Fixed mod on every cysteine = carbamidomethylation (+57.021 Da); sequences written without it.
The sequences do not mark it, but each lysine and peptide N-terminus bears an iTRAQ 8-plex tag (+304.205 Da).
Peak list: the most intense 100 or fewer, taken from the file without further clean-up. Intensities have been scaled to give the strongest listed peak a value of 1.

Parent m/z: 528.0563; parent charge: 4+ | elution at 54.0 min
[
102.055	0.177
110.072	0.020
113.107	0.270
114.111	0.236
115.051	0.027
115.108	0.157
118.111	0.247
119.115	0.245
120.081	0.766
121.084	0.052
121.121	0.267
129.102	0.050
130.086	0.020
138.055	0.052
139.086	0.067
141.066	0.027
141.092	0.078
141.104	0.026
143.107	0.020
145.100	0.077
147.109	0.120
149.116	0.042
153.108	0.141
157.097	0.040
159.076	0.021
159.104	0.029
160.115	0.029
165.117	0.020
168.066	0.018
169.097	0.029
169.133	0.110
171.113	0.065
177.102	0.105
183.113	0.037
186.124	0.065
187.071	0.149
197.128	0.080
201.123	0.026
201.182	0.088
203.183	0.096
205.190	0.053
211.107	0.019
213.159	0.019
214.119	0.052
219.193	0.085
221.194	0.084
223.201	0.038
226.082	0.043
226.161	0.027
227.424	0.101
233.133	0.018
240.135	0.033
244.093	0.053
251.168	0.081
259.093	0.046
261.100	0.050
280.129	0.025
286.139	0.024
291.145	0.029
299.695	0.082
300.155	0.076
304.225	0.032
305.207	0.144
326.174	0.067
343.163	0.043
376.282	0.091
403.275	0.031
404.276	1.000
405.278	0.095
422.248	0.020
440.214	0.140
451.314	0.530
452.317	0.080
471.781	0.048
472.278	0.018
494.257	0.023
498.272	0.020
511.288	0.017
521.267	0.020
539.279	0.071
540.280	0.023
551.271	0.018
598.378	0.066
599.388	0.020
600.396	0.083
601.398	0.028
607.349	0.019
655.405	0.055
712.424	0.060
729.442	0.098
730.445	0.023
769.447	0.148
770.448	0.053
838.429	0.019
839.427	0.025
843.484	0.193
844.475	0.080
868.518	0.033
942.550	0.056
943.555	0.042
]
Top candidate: VPVENVLGEVGGGFK - firm
Mods: only the fixed ones | Chemical formula: C82[13C]14H157N23[15N]2O27 | Mass error: -6.2 ppm | Intensity explained: 64% | Backbone bonds with an ion: 11 of 14 | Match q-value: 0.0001
Fragment matches: imm(E) at 102.06, reporter at 113.11, reporter at 114.11, GG internal at 115.05, reporter at 115.11, reporter at 118.11, reporter at 119.12, reporter at 121.12, VG-CO internal at 129.10, VG internal at 157.10, GE-CO internal at 159.08, PV-CO internal at 169.13, LG internal at 171.11, NV-CO internal at 186.12, GE internal at 187.07, PV internal at 197.13, VL internal at 213.16, NV internal at 214.12, EN-H2O internal at 226.08, y1++ at 226.16, EN internal at 244.09, GEV internal at 286.14, y2++ at 299.70, LGE internal at 300.16, a1 at 376.28, b1 at 404.28, b1 isotope at 405.28, PVEN internal at 440.21, y1 at 451.31, y1 isotope at 452.32, PVENV internal at 539.28, PVENV internal isotope at 540.28, y2 at 598.38, b3 at 600.40, b3 isotope at 601.40, y3 at 655.41, y4 at 712.42, b4 at 729.44, b4 isotope at 730.45, y5 at 769.45, y5 isotope at 770.45, b5 at 843.48, y14-H2O++ at 844.48, y6 at 868.52, b6 at 942.55, b6 isotope at 943.56

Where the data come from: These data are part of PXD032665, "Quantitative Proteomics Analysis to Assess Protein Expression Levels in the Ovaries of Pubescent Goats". Sample from Capra hircus. Proteolysis: trypsin. The data come from Q Exactive HF.